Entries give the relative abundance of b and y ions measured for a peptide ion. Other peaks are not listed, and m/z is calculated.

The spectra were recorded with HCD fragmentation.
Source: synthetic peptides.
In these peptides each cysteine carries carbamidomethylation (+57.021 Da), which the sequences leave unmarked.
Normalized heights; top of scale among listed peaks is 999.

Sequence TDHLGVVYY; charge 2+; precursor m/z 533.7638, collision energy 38
<peaks>
182.081; 999 <y(1)>
217.082; 20 <b(2)>
345.145; 320 <y(2)>
354.141; 659 <b(3)>
467.225; 280 <b(4)>
524.246; 689 <b(5)>
623.315; 949 <b(6)>
722.383; 340 <b(7)>
885.446; 20 <b(8)>
</peaks>

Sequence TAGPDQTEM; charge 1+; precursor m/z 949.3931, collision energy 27
<peaks>
230.114; 110 <b(3)>
380.149; 90 <y(3)>
442.193; 230 <b(5)>
508.207; 180 <y(4)>
570.252; 240 <b(6)>
671.299; 210 <b(7)>
720.287; 519 <y(6)>
777.308; 999 <y(7)>
800.342; 240 <b(8)>
848.345; 90 <y(8)>
</peaks>

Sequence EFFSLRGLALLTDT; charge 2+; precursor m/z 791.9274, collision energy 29
<peaks>
120.066; 100 <y(1)>
235.092; 300 <y(2)>
277.118; 150 <b(2)>
336.140; 190 <y(3)>
449.224; 110 <y(4)>
511.277; 60 <b(9)++>
562.308; 40 <y(5)>
567.819; 90 <b(10)++>
674.885; 60 <b(12)++>
780.404; 90 <b(6)>
837.425; 50 <b(7)>
950.509; 200 <b(8)>
959.552; 50 <y(9)>
1021.547; 559 <b(9)>
1134.631; 999 <b(10)>
1159.668; 70 <y(11)>
1247.715; 619 <b(11)>
1306.737; 90 <y(12)>
1348.762; 130 <b(12)>
</peaks>

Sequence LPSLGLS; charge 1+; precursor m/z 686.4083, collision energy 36
<peaks>
211.144; 320 <b(2)>
219.134; 80 <y(2)>
276.155; 50 <y(3)>
298.176; 999 <b(3)>
389.239; 100 <y(4)>
411.260; 240 <b(4)>
468.282; 879 <b(5)>
573.324; 629 <y(6)>
581.366; 330 <b(6)>
</peaks>

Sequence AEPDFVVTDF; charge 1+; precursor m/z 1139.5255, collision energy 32
<peaks>
166.086; 90 <y(1)>
201.087; 290 <b(2)>
281.113; 240 <y(2)>
298.140; 160 <b(3)>
382.161; 160 <y(3)>
413.167; 120 <b(4)>
481.229; 50 <y(4)>
560.235; 999 <b(5)>
580.298; 30 <y(5)>
659.304; 969 <b(6)>
758.372; 130 <b(7)>
859.420; 20 <b(8)>
939.446; 70 <y(8)>
974.447; 20 <b(9)>
</peaks>

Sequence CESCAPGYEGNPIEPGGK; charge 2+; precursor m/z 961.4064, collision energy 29
<peaks>
204.134; 20 <y(2)>
261.156; 40 <y(3)>
290.081; 180 <b(2)>
358.208; 999 <y(4)>
377.113; 180 <b(3)>
487.251; 130 <y(5)>
537.143; 60 <b(4)>
608.180; 150 <b(5)>
657.820; 120 <y(13)++>
693.338; 30 <y(14)++>
697.388; 300 <y(7)>
811.431; 10 <y(8)>
868.452; 110 <y(9)>
925.318; 50 <b(8)>
997.495; 100 <y(10)>
1054.360; 50 <b(9)>
1160.558; 50 <y(11)>
1217.580; 70 <y(12)>
1225.425; 50 <b(11)>
1314.632; 949 <y(13)>
1385.670; 110 <y(14)>
1545.700; 20 <y(15)>
1564.604; 40 <b(14)>
1632.732; 40 <y(16)>
</peaks>

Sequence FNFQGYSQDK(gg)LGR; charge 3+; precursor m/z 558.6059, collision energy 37
<peaks>
175.119; 230 <y(1)>
232.140; 769 <y(2)>
262.119; 999 <b(2)>
294.185; 20 <y(4)++>
345.224; 769 <y(3)>
351.698; 20 <y(5)++>
409.187; 230 <b(3)>
415.728; 20 <y(6)++>
459.244; 90 <y(7)++>
537.246; 20 <b(4)>
540.775; 40 <y(8)++>
569.286; 20 <y(9)++>
587.362; 649 <y(4)>
594.267; 40 <b(5)>
633.315; 20 <y(10)++>
702.389; 719 <y(5)>
830.448; 290 <y(6)>
917.480; 679 <y(7)>
1080.543; 170 <y(8)>
1137.565; 559 <y(9)>
1265.623; 60 <y(10)>
</peaks>

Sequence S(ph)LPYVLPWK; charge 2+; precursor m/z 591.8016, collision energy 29
<peaks>
147.113; 40 <y(1)>
281.090; 20 <b(2)>
333.192; 20 <y(2)>
430.245; 230 <y(3)>
451.760; 999 <y(7)++>
508.302; 10 <y(8)++>
543.329; 240 <y(4)>
642.397; 140 <y(5)>
805.461; 210 <y(6)>
902.513; 380 <y(7)>
</peaks>

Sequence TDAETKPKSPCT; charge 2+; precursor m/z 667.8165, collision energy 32
<peaks>
217.082; 559 <b(2)>
280.096; 210 <y(2)>
288.119; 400 <b(3)>
377.149; 809 <y(3)>
417.162; 290 <b(4)>
464.181; 230 <y(4)>
518.209; 220 <b(5)>
559.779; 400 <y(10)++>
608.287; 210 <b(11)++>
617.293; 300 <y(11)++>
646.304; 130 <b(6)>
689.329; 999 <y(6)>
817.424; 310 <y(7)>
918.471; 440 <y(8)>
958.484; 170 <b(9)>
1047.514; 130 <y(9)>
1118.551; 180 <y(10)>
</peaks>

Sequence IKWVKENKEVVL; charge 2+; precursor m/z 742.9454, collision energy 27
<peaks>
231.170; 130 <y(2)>
242.186; 220 <b(2)>
330.239; 10 <y(3)>
428.266; 120 <b(3)>
459.281; 10 <y(4)>
513.808; 30 <b(8)++>
527.334; 80 <b(4)>
578.330; 130 <b(9)++>
587.376; 20 <y(5)>
622.356; 170 <y(10)++>
627.864; 709 <b(10)++>
655.429; 30 <b(5)>
677.398; 999 <b(11)++>
686.403; 150 <y(11)++>
701.419; 30 <y(6)>
784.472; 30 <b(6)>
830.462; 60 <y(7)>
898.515; 20 <b(7)>
958.557; 110 <y(8)>
1026.609; 30 <b(8)>
1057.625; 70 <y(9)>
1155.652; 50 <b(9)>
1243.704; 170 <y(10)>
1254.720; 90 <b(10)>
</peaks>